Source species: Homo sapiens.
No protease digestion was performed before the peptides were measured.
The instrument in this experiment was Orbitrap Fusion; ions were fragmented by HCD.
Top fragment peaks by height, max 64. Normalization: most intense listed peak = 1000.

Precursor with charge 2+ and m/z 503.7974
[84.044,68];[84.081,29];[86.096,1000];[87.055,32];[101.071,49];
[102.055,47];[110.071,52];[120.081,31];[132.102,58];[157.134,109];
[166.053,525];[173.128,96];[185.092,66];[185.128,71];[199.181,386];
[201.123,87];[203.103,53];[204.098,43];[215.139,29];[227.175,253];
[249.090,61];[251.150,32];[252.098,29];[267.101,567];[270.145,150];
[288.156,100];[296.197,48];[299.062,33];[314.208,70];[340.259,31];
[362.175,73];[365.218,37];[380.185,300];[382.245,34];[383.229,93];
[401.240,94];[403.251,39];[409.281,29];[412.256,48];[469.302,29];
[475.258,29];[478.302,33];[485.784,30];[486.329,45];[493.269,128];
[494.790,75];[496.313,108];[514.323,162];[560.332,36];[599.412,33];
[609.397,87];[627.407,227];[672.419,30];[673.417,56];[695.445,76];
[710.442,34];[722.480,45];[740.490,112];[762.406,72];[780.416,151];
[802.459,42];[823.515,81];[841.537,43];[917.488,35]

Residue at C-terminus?
Methionine [M].

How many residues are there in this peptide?
It has 9 residues.

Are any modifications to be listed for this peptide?
Yes, modified as follows: oxidation on M9.

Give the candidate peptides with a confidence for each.
1. LLSSLLLTM(+15.99): firm

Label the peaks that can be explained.
- immonium L/I, 86.096
- y1-64, 102.055
- y1, 166.053
- int(LS-28), 173.128
- a2, 199.181
- int(LS), 201.123
- y2-64, 203.103
- int(LT), 215.139
- b2, 227.175
- y2-18, 249.090
- y2, 267.101
- int(LSS-18), 270.145
- int(LSS), 288.156
- b3-18, 296.197
- b3, 314.208
- int(LLL), 340.259
- y3-18, 362.175
- y3, 380.185
- b4-18, 383.229
- b4, 401.240
- y4-18, 475.258
- a5, 486.329
- y4, 493.269
- prec-18^2, 494.790
- b5-18, 496.313
- b5, 514.323
- a6, 599.412
- b6-18, 609.397
- b6, 627.407
- b7-18, 722.480
- b7, 740.490
- y7-18, 762.406
- y7, 780.416
- b8, 841.537

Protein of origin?
Anaphase-promoting complex subunit 7 (ANAPC7, Q9UJX3), residues 21 to 29.

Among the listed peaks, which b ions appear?
b2, b3, b4, b5, b6, b7 and b8.